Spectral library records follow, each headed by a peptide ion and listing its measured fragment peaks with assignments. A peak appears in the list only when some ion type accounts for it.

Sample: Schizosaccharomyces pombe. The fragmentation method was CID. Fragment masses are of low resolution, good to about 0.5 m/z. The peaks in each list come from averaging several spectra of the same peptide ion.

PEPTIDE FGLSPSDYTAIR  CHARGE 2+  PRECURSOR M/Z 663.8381
BEGIN PEAKS
1) 205.10  24 [b2]
2) 359.20  36 [y3]
3) 377.10  38 [a4]
4) 387.10  123 [b4-H2O]
5) 388.10  19 [b4-H2O+i]
6) 405.10  151 [b4]
7) 406.10  23 [b4+i]
8) 460.40  34 [y4]
9) 461.90  130 [y8(2+)]
10) 505.40  190 [y9(2+)]
11) 561.70  56 [y10(2+)]
12) 590.30  20 [y11(2+)]
13) 623.40  61 [y5]
14) 624.50  17 [y5+i]
15) 655.00  135 [precursor-H2O(2+)]
16) 704.20  30 [b7]
17) 738.40  24 [y6]
18) 825.40  50 [y7]
19) 826.50  21 [y7+i]
20) 922.40  999 [y8]
21) 923.40  370 [y8+i]
22) 1009.40  310 [y9]
23) 1010.40  123 [y9+i]
END PEAKS
How sure: confident

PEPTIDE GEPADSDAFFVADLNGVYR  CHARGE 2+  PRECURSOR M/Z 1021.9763
BEGIN PEAKS
1) 494.40  99 [y4]
2) 608.20  246 [y5]
3) 721.40  180 [y6]
4) 836.40  368 [y7]
5) 837.40  177 [y7+i]
6) 890.50  289 [b9 or y8-NH3]
7) 907.50  530 [y8]
8) 908.50  154 [y8+i]
9) 929.10  999 [y17(2+)]
10) 989.40  133 [y9-NH3]
11) 1006.30  523 [y9]
12) 1007.30  296 [y9+i]
13) 1118.60  139 [b11-H2O]
14) 1136.40  208 [b11]
15) 1137.40  135 [b11+i]
16) 1153.60  532 [y10]
17) 1189.40  176 [b12-H2O]
18) 1207.40  175 [b12]
19) 1300.80  153 [y11]
20) 1322.60  124 [b13]
21) 1371.60  145 [y12]
22) 1435.50  163 [b14]
23) 1486.50  147 [y13]
24) 1573.60  101 [y14]
25) 1688.90  95 [y15]
END PEAKS
How sure: confident